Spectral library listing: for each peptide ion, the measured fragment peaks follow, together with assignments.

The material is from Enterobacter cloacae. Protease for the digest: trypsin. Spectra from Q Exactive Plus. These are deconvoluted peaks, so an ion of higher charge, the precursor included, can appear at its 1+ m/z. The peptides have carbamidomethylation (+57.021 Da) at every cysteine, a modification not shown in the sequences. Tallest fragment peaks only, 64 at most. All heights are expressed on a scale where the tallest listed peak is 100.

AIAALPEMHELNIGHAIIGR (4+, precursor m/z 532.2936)
157.134[46%] <a2>
159.076[5%]
175.119[9%] <y1>
185.129[20%] <b2>
185.165[3%]
199.108[5%] <PE-28 internal>
200.140[6%] <LN-28 internal>
211.143[3%] <LP internal>
221.085[3%]
225.043[3%]
227.103[8%] <PE internal>
228.135[5%] <LN internal>
232.141[3%] <y2>
239.095[6%]
256.166[8%] <b3>
273.120[6%]
284.196[4%] <IIG internal>
299.173[6%]
327.204[3%] <b4>
345.226[4%] <y3>
358.209[3%]
361.182[15%]
386.204[4%]
440.226[4%]
457.243[5%]
458.312[8%] <y4>
476.211[18%]
529.347[14%] <y5>
553.310[3%]
570.328[6%]
604.309[7%]
630.286[12%]
647.310[9%]
652.375[3%]
666.399[9%]
666.406[6%] <y6>
669.397[3%]
723.429[16%] <y7>
737.325[3%]
767.370[11%]
793.352[9%]
794.354[11%]
810.376[15%]
835.425[3%] <y15-17^2+>
836.514[4%] <y8>
851.370[6%]
880.458[4%]
881.458[7%]
906.435[3%]
907.432[7%]
923.459[4%]
924.464[7%]
950.557[9%] <y9>
964.460[3%]
1021.482[3%]
1063.643[9%] <y10>
1192.683[11%] <y11>
1229.582[3%]
1329.742[19%] <y12>
1460.783[19%]
1590.818[5%]
1668.885[3%]
1686.879[100%] <y15>
1799.964[8%] <y16>
Probability: 0.90
Other candidates: AIAAIPEMHELNIGHAIIGR, 0.05

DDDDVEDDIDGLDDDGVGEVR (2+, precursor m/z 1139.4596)
175.120[16%] <y1>
187.108[5%]
203.066[4%] <a2>
231.061[17%] <b2>
242.151[3%]
274.188[17%] <y2>
328.080[3%] <b3-18>
330.130[4%] <DDV internal>
344.146[5%] <DVE internal>
346.088[15%] <b3>
360.104[5%] <EDD internal>
385.175[3%]
401.187[3%]
403.231[4%] <y3>
443.104[5%] <b4-18>
459.175[8%] <DDVE internal>
460.253[29%] <y4>
461.117[63%] <b4>
500.261[3%]
514.181[5%]
515.175[6%]
529.181[4%]
532.191[18%] <a5>
542.175[4%] <b5-18>
560.186[24%] <b5>
563.296[10%]
569.302[4%]
574.204[6%]
599.321[4%] <y6-17>
616.344[39%] <y6>
671.224[4%]
689.229[9%] <b6>
700.337[9%]
731.370[23%] <y7>
748.379[28%]
750.372[3%]
786.256[3%]
787.404[3%]
799.405[7%]
804.255[4%] <b7>
846.395[25%] <y8>
863.404[5%]
898.462[4%]
901.270[4%] <b8-18>
919.280[4%] <b8>
961.424[49%] <y9>
993.451[4%]
1074.515[7%] <y10>
1107.473[10%]
1131.529[61%] <y11>
1228.548[3%] <y12-18>
1229.540[4%] <y12-17>
1246.557[100%] <y12>
1307.585[11%]
1359.644[25%] <y13>
1379.625[12%]
1474.666[26%] <y14>
1477.697[13%]
1576.759[16%]
1589.702[46%] <y15>
1700.719[9%] <y16-18>
1708.792[4%]
1718.740[49%] <y16>
2279.138[14%]
Probability: 0.99

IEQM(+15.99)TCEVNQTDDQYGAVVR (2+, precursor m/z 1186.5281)
175.119[14%] <y1>
215.140[2%] <a2>
243.135[3%] <b2>
259.075[2%]
262.088[2%] <TC internal>
274.188[14%] <y2>
276.101[4%] <QM(+15.99) internal>
290.082[3%] <CE internal>
359.139[2%] <QM(+15.99)T-18 internal>
360.124[3%]
371.193[13%] <b3>
373.256[13%] <y3>
377.148[3%] <QM(+15.99)T internal>
387.132[2%]
389.151[2%] <CEV internal>
391.129[2%] <TCE internal>
444.294[4%] <y4>
488.184[2%]
501.315[28%] <y5>
518.230[7%] <b4>
601.267[3%] <b5-18>
619.285[2%]
637.229[2%]
648.214[2%]
649.208[3%]
664.379[17%] <y6>
666.228[2%]
748.282[2%]
761.302[2%] <b6-18>
779.306[3%] <b6>
792.440[22%] <y7>
907.475[15%] <y8>
908.325[2%]
989.417[2%] <b8-18>
990.397[3%] <b8-17>
1007.427[7%] <b8>
1022.494[21%] <y9>
1024.486[2%]
1024.968[2%]
1056.451[2%]
1121.462[2%] <b9>
1123.543[35%] <y10>
1125.539[4%]
1233.587[2%] <y11-18>
1234.567[6%] <y11-17>
1235.595[3%]
1251.594[13%] <y11>
1348.614[14%] <y12-17>
1350.592[3%]
1365.643[100%] <y12>
1447.680[3%] <y13-17>
1464.709[37%] <y13>
1576.733[3%] <y14-17>
1593.747[19%] <y14>
1595.770[3%]
1736.779[2%]
1737.753[2%]
1753.787[32%] <y15>
1836.809[2%] <y16-18>
1837.797[3%] <y16-17>
1854.816[25%] <y16>
2001.848[2%]
2094.882[4%]
2112.922[6%]
Probability: 0.99